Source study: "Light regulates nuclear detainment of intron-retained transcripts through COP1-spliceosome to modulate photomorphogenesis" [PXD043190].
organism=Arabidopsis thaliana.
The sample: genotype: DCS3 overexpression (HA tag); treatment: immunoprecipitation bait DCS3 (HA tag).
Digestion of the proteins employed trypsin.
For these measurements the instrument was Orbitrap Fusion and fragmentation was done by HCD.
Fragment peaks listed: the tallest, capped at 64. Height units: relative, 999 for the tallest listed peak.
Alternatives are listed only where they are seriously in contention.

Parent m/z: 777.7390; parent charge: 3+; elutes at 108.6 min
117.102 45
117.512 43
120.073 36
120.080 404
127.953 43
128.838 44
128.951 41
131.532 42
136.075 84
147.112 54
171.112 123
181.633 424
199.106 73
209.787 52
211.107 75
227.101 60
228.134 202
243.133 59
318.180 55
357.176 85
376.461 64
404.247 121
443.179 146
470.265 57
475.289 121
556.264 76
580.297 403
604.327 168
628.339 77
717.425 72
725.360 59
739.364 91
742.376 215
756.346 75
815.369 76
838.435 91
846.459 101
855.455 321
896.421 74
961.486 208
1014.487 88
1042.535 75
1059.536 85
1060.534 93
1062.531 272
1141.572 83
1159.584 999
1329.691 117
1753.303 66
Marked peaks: 120.080 = immonium F, 147.112 = y1, 171.112 = int(GL), 199.106 = int(PT), 211.107 = b2-17, 228.134 = b2, 243.133 = int(EL), 318.180 = int(IFG), 357.176 = b3, 404.247 = y4, 443.179 = int(PTDE), 470.265 = b4, 475.289 = y5, 556.264 = int(PTDEI), 580.297 = y11^2, 604.327 = y6, 628.339 = b6, 717.425 = y7, 725.360 = b7-17, 742.376 = b7, 838.435 = b8-17, 846.459 = y8, 855.455 = b8, 961.486 = y9, 1042.535 = b10-17, 1059.536 = b10, 1060.534 = b10 isotope, 1062.531 = y10, 1141.572 = y11-18, 1159.584 = y11, 1329.691 = y13
Ranking:
* VQELTGNIFGLPTDEIEASAVK 99%
Formula: C103H167N25O36
Error: -2.3 ppm
Cleavages seen: 17 of 21
Neutral mass: 2330.195 Da